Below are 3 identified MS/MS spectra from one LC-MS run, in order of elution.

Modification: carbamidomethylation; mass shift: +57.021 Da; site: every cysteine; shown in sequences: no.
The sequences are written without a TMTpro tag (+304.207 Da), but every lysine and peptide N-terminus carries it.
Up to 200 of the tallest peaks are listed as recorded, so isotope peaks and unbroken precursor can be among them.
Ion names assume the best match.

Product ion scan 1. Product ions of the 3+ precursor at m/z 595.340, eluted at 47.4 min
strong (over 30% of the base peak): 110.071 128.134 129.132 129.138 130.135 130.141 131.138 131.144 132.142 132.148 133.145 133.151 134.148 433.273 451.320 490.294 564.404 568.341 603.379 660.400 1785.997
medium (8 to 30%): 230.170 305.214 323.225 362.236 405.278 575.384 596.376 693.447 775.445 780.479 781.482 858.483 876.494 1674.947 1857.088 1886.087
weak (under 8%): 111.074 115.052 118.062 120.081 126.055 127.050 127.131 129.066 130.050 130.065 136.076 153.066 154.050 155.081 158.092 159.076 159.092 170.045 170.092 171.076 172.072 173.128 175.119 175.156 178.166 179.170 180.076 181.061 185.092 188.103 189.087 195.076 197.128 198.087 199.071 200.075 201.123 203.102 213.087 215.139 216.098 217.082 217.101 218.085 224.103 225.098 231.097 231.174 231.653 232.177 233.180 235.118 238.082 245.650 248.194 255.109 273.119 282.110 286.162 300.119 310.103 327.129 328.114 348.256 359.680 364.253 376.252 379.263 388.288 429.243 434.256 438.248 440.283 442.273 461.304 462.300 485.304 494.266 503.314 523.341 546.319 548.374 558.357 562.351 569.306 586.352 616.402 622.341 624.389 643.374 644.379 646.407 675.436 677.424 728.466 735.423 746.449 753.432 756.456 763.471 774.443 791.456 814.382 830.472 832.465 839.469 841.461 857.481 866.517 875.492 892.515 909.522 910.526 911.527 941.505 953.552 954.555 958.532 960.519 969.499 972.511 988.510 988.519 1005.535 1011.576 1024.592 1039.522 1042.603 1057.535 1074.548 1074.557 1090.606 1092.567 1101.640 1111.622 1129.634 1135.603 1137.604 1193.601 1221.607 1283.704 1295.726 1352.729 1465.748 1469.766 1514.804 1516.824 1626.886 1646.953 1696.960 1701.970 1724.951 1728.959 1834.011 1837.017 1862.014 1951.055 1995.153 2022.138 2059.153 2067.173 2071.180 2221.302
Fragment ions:
ion	m/z
tag reporter	127.131
tag reporter	128.134
tag reporter	129.132
tag reporter	129.138
tag reporter	130.135
tag reporter	130.141
tag reporter	131.138
tag reporter	131.144
tag reporter	132.142
tag reporter	132.148
tag reporter	133.145
tag reporter	133.151
tag reporter	134.148
internal-GNT-H2O	255.109
internal-GNT	273.119
tag ion	305.214
b1	362.236
y1	451.320
a2	462.300
b2	490.294
y2	564.404
a3	575.384
b3-NH3	586.352
b3	603.379
b4-NH3	643.374
b4	660.400
y3-H2O	675.436
y3	693.447
a5	746.449
b5	774.443
y4	780.479
b6-H2O	857.481
b6	875.492
y5	909.522
b8-NH3	1074.548
ID: GQIGNTESELK
Chance of being right: 0.99
Species: Rattus norvegicus

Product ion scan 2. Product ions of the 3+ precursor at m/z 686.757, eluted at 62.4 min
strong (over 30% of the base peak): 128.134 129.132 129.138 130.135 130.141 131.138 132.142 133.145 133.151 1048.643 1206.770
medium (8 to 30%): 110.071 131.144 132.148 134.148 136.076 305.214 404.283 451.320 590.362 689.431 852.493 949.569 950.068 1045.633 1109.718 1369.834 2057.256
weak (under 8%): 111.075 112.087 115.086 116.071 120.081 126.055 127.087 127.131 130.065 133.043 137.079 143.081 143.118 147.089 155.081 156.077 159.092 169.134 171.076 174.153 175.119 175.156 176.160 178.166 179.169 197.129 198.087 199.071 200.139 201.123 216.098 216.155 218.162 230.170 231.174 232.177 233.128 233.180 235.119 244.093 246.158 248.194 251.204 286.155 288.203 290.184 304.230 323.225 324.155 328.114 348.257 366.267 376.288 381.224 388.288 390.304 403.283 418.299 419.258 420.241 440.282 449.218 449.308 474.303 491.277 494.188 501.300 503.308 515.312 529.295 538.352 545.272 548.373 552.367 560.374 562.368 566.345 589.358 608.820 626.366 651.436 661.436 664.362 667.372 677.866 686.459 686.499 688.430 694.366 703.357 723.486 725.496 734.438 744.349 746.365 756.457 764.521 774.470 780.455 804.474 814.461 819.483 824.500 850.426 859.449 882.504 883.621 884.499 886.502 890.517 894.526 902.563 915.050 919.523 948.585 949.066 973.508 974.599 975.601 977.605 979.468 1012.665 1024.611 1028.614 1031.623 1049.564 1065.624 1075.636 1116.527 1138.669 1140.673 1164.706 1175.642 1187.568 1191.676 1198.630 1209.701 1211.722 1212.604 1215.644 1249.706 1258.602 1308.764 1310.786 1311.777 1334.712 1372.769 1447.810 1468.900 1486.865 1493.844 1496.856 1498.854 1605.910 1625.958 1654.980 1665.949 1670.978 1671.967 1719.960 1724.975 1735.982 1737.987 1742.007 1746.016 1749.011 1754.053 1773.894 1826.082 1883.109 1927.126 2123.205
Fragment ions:
ion	m/z
tag reporter	127.131
tag reporter	128.134
tag reporter	129.132
tag reporter	129.138
tag reporter	130.135
tag reporter	130.141
tag reporter	131.138
tag reporter	131.144
tag reporter	132.142
tag reporter	132.148
tag reporter	133.145
tag reporter	133.151
tag reporter	134.148
imm. Y	136.076
imm. Y 13C	137.079
imm. W	159.092
internal-WV	286.155
tag ion	305.214
internal-PPE	324.155
a1	376.288
b1	404.283
internal-WVY	449.218
y1	451.320
a2	562.368
b2	590.362
a3	661.436
b3	689.431
internal-PPEK	756.457
b8^2	804.474
y8-NH3^2	819.483
a4	824.500
b4	852.493
y2	883.621
y3	1012.665
y4	1109.718
b7	1175.642
y5	1206.770
y6	1369.834
y7	1468.900
y8	1654.980
ID: VWVYPPEKK
Chance of being right: 0.99
Species: Rattus norvegicus

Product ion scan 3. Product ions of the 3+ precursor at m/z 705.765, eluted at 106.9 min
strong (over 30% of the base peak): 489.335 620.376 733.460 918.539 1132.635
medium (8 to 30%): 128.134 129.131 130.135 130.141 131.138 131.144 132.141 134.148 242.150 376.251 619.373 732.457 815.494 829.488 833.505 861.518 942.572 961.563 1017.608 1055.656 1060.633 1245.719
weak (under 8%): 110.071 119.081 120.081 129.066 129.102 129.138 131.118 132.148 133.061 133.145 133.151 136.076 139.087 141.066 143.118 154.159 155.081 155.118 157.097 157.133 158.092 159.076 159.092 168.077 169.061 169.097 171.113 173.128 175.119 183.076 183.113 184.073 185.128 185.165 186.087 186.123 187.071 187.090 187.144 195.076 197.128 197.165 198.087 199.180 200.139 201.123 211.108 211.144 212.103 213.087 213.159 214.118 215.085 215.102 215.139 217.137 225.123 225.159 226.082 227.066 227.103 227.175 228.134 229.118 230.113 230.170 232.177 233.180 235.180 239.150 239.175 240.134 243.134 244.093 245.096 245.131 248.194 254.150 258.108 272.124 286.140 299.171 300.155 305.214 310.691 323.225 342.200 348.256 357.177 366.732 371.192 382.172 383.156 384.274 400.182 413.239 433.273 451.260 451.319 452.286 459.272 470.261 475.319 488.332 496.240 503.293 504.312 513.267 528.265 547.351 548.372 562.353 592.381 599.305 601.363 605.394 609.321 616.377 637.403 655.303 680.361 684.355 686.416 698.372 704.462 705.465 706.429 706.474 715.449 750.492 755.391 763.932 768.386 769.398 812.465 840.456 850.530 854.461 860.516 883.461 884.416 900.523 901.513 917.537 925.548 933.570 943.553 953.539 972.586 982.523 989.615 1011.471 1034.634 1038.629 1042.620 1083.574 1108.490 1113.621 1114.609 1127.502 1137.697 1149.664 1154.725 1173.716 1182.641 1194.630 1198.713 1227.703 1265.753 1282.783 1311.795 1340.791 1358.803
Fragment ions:
ion	m/z
tag reporter	128.134
tag reporter	129.131
tag reporter	129.138
tag reporter	130.135
tag reporter	130.141
tag reporter	131.138
tag reporter	131.144
tag reporter	132.141
tag reporter	132.148
tag reporter	133.145
tag reporter	133.151
tag reporter	134.148
y1-NH3	158.092
y1	175.119
tag ion	305.214
b2	475.319
y4	503.293
b3	562.353
b4-H2O	601.363
y5	616.377
b4	619.373
a5	704.462
y6	715.449
b5	732.457
y7-NH3	812.465
b6-H2O	815.494
y7	829.488
b6	833.505
y8-NH3	925.548
a7	933.570
y8	942.572
b7-H2O	943.553
b7	961.563
y9-NH3	1038.629
b8-H2O	1042.620
y9	1055.656
b8	1060.633
y10-NH3	1137.697
y10	1154.725
b9	1173.716
y11-NH3	1265.753
y11	1282.783
ID: GLSGLTQVLLNVLTLNR
Chance of being right: 0.99
Species: Rattus norvegicus

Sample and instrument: Biological source: Rattus norvegicus. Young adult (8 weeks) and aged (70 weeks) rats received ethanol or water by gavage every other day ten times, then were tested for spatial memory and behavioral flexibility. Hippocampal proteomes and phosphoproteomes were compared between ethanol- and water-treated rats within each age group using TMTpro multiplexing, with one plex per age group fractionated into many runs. The sample: material: hippocampus; time: aged (70 weeks old at start); tmt mix: ethanol gavage and water gavage rats; fraction: 21. Digestion: trypsin. Analysis was carried out on Q Exactive HF.